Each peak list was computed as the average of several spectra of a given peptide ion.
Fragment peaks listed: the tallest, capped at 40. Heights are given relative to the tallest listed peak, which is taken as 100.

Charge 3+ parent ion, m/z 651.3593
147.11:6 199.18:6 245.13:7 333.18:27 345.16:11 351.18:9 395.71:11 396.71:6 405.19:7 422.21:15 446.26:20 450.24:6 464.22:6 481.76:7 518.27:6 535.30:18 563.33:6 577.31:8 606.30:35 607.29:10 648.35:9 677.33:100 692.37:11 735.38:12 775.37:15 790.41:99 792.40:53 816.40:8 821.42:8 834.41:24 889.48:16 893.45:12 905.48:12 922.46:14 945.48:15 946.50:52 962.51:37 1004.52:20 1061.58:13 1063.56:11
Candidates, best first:
#1 KVSHALAEGLGVIAC[+57.0215]IGEK	0.90
Theoretical neutral mass: 1951.0561 Da
Matched intensity: 49%
Cleavages seen: 8 of 18
Protein: Triosephosphate isomerase (Tpi1, P17751)
Protein positions: 113-131
Organism: Mus musculus
Order taken from the database: K1-L10, G17-E18
Ion assignments: 147.11 (y1), 333.18 (y3), 345.16 (internal IAC[+57.0215]), 395.71 (y7²⁺), 446.26 (y4), 606.30 (y5), 677.33 (y6), 790.41 (y7), 889.48 (y8), 946.50 (y9)

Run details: Origin (species): Mus musculus. Spectra were acquired by HCD fragmentation.